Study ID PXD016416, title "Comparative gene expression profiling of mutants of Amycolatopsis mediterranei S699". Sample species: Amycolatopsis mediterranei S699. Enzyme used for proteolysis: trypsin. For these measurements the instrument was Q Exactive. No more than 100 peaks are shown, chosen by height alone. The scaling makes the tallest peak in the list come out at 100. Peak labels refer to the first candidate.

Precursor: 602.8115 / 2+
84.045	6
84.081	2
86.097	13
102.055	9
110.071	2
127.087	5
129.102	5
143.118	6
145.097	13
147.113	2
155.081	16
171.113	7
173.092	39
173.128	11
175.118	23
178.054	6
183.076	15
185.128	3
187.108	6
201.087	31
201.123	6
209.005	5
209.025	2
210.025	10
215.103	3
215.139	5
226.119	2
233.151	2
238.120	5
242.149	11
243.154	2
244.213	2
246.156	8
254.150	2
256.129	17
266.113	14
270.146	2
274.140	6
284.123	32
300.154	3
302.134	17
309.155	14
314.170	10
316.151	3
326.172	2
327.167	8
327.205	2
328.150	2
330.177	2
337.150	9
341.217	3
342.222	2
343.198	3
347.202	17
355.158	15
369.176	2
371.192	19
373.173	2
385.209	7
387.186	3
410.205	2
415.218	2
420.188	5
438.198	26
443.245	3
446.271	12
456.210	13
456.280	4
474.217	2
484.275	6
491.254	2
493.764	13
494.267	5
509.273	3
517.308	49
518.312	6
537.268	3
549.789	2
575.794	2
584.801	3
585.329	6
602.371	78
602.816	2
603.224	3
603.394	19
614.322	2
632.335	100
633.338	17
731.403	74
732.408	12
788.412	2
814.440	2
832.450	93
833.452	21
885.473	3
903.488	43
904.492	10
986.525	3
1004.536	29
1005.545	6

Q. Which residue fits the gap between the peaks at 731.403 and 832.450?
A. The spacing comes out at 101.047. That corresponds to threonine (T), residue mass 101.048.

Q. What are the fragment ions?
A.
y1 175.118
y2 246.156
y3 347.202
y4 446.271
y5 517.308
y6 632.335
y7 731.403
y8 832.450
y9 903.488
y10 1004.536
b2 201.087
b3 302.134
b4 373.173
b5 474.217
y3-NH3 330.177
y6-H2O 614.322
y8-H2O 814.440
y9-H2O 885.473
y9-H2O²⁺ 443.245
y10-H2O 986.525
y10-H2O²⁺ 493.764
b2-H2O 183.076
b3-H2O 284.123
b4-H2O 355.158
b5-H2O 456.210
a1 102.055
a2 173.092
a3 274.140
int. AV-CO 143.118
int. AV 171.113
int. TV-CO 173.128
int. VD-CO 187.108
int. TV 201.123
int. VD 215.103
int. TVD 316.151
int. AVTA 343.198
int. VDAV 385.209
int. ATVD 387.186
Imm-E-H2O 84.045
y10-H2O²⁺ 13C 494.267
y5 13C 518.312
y6 13C 633.338
y7 13C 732.408
y8 13C 833.452
y9 13C 904.492
y10 13C 1005.545

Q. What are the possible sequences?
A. EATATVDAVTAR
Match probability: 99%
Competing matches: n/a

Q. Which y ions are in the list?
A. y1, y2, y3, y4, y5, y6, y7, y8, y9 and y10.

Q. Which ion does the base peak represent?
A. Ion y6 is the peak at m/z 632.335: the last 6 residues (DAVTAR), charge 1+.

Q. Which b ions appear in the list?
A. b2, b3, b4 and b5.

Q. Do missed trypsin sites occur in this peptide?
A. No, none.